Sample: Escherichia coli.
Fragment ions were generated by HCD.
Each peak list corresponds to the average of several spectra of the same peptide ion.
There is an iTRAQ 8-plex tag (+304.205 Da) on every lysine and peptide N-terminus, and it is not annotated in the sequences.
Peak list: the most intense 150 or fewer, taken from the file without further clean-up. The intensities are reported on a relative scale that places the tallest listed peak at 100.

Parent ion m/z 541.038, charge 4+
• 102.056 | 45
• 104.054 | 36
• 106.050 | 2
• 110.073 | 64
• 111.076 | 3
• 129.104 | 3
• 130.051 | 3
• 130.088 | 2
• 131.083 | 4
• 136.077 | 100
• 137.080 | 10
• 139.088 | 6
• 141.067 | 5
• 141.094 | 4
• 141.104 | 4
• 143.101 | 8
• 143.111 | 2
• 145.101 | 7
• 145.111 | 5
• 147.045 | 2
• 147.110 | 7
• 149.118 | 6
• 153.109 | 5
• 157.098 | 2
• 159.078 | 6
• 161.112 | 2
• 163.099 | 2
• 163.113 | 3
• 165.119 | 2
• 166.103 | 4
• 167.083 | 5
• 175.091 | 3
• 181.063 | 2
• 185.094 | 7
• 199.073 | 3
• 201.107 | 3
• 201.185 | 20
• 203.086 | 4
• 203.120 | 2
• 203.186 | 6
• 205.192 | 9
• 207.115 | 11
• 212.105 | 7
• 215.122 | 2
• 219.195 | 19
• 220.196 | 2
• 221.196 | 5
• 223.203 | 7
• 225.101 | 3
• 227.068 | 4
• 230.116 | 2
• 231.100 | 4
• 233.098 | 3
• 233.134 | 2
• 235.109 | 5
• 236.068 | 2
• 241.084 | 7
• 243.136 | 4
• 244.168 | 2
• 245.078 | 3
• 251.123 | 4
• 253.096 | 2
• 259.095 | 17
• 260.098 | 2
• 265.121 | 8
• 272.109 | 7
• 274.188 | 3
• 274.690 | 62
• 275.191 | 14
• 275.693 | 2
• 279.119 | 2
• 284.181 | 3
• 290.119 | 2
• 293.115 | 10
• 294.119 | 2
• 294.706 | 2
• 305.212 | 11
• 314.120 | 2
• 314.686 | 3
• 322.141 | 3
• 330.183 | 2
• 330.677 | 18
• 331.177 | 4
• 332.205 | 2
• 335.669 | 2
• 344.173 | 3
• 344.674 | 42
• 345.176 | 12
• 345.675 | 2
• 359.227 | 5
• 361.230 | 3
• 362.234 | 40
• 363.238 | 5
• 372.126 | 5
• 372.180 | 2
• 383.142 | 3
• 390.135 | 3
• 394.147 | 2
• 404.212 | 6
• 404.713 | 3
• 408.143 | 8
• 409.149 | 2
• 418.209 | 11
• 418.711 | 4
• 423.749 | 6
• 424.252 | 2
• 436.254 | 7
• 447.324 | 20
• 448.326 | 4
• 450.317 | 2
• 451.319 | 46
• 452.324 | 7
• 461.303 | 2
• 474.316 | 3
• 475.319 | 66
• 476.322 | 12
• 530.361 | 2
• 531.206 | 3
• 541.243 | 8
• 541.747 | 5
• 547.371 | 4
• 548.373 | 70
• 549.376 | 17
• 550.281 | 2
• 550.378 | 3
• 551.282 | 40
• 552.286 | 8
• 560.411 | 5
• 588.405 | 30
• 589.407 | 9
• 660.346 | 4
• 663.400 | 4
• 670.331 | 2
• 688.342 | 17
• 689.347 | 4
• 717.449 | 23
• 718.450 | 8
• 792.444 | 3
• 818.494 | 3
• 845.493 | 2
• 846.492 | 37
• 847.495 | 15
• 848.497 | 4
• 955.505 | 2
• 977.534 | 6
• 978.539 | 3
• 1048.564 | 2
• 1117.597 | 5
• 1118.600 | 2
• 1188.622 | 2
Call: GLIEEMASAYEDPK (very high)
PTMs: only the fixed ones; Calculated monoisotopic mass: 2160.1234 Da; Share of listed intensity explained: 63%; Cleavages seen: 12 of 13; Protein's organism: Escherichia coli
Explained peaks:
| m/z | ion |
|---|---|
| 451.319 | y1 |
| 548.373 | y2 |
| 274.690 | y2++ |
| 663.400 | y3 |
| 332.205 | y3++ |
| 792.444 | y4 |
| 955.505 | y5 |
| 362.234 | b1 |
| 475.319 | b2 |
| 588.405 | b3 |
| 717.449 | b4 |
| 846.492 | b5 |
| 977.534 | b6 |
| 1048.564 | b7 |
| 530.361 | y2-H2O |
| 1117.597 | b8-H2O |
| 1188.622 | b9-H2O |
| 447.324 | a2 |
| 560.411 | a3 |
| 818.494 | a5 |
| 131.083 | internal-AS-CO |
| 141.067 | internal-AS-H2O |
| 159.078 | internal-AS |
| 175.091 | internal-MA-CO |
| 203.086 | internal-MA |
| 207.115 | internal-AY-CO |
| 212.105 | internal-ASA-H2O |
| 227.068 | internal-ED-H2O |
| 230.116 | internal-ASA |
| 231.100 | internal-EE-CO |
| 235.109 | internal-AY |
| 241.084 | internal-EE-H2O |
| 243.136 | internal-IE |
| 245.078 | internal-ED |
| 259.095 | internal-EE |
| 265.121 | internal-YE-CO |
| 272.109 | internal-MAS-H2O |
| 290.119 | internal-MAS |
| 293.115 | internal-YE |
| 322.141 | internal-SAY |
| 372.126 | internal-EEM-H2O |
| 372.180 | internal-IEE |
| 390.135 | internal-EEM |
| 408.143 | internal-YED |
| 102.056 | imm. E |
| 104.054 | imm. M |
| 136.077 | imm. Y |
| 305.212 | cleaved tag |
| 137.080 | imm. Y isotope |
| 260.098 | internal-EE isotope |
| 275.191 | y2++ isotope |
| 275.693 | y2++ 2nd isotope |
| 294.119 | internal-YE isotope |
| 363.238 | b1 isotope |
| 409.149 | internal-YED isotope |
| 448.326 | a2 isotope |
| 452.324 | y1 isotope |
| 476.322 | b2 isotope |
| 549.376 | y2 isotope |
| 550.378 | y2 2nd isotope |
| 589.407 | b3 isotope |
| 718.450 | b4 isotope |
| 847.495 | b5 isotope |
| 848.497 | b5 2nd isotope |
| 978.539 | b6 isotope |
| 1118.600 | b8-H2O isotope |